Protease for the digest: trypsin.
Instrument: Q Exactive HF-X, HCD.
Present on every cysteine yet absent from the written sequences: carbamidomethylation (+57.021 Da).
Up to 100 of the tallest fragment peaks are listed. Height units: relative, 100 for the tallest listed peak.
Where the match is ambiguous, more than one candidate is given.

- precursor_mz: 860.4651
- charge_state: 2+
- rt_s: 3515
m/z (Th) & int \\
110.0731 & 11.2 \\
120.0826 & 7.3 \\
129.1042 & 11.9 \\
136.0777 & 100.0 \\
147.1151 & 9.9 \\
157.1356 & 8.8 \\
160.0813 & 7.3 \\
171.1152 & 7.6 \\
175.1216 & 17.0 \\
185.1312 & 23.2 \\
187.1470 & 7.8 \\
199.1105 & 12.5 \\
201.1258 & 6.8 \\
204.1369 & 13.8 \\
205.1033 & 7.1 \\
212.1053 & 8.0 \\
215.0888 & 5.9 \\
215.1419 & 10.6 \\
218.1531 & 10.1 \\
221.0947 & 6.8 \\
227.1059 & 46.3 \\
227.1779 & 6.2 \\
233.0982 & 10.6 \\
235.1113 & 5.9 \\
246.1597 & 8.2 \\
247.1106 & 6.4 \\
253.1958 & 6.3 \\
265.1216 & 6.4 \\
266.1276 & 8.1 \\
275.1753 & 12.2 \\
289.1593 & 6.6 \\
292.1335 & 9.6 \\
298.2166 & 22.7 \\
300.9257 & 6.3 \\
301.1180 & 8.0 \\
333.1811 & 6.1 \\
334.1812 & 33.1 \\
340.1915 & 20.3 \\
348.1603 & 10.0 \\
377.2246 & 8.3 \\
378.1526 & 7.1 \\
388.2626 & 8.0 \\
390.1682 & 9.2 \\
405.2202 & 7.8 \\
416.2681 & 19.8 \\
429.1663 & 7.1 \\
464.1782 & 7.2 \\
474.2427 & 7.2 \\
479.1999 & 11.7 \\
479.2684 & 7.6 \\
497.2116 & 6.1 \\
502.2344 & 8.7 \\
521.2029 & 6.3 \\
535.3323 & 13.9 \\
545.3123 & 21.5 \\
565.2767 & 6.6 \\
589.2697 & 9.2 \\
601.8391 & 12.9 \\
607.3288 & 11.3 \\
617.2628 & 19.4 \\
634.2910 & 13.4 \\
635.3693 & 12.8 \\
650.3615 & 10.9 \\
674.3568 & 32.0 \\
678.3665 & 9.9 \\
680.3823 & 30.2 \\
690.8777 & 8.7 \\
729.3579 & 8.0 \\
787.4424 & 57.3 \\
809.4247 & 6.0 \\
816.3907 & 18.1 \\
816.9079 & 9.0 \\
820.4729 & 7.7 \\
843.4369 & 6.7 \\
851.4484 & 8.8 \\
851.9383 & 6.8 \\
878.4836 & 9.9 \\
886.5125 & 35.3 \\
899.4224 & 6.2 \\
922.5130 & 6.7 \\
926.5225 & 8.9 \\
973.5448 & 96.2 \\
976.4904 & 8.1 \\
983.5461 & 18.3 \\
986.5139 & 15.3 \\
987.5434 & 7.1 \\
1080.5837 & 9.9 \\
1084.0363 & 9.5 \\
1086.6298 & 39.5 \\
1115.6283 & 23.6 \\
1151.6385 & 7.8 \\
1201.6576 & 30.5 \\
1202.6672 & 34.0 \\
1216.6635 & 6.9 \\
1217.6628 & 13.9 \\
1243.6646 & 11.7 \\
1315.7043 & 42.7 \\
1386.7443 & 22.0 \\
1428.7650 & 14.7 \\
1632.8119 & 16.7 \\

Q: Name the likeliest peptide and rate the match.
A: IGYANDLSVLEEGLAR (confidence 99%)

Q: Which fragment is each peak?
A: 136.0777 = imm(Y), 157.1356 = internal LA-CO, 171.1152 = b2, 175.1216 = y1, 185.1312 = internal LA, 201.1258 = internal LS, 221.0947 = internal GY, 235.1113 = internal YA, 246.1597 = y2, 292.1335 = internal GYA, 301.1180 = internal AND, 334.1812 = b3, 377.2246 = a4, 405.2202 = b4, 416.2681 = y4, 502.2344 = b5-NH3, 545.3123 = y5, 617.2628 = b6-NH3, 634.2910 = b6, 674.3568 = y6, 787.4424 = y7, 851.4484 = p-H2O^2+, 886.5125 = y8, 973.5448 = y9, 1086.6298 = y10, 1201.6576 = y11, 1202.6672 = y11 13C, 1315.7043 = y12, 1386.7443 = y13
Another precursor seems to contribute: MTYTLPELPYEYSALEPHIDAK/3 at m/z 861.10, with 147.1151 = y1, 218.1531 = y2, 233.0982 = b2, 333.1811 = y3, 497.2116 = b4, 680.3823 = y6, 809.4247 = y7, 922.5130 = y8, 1080.5837 = y10, 1632.8119 = y14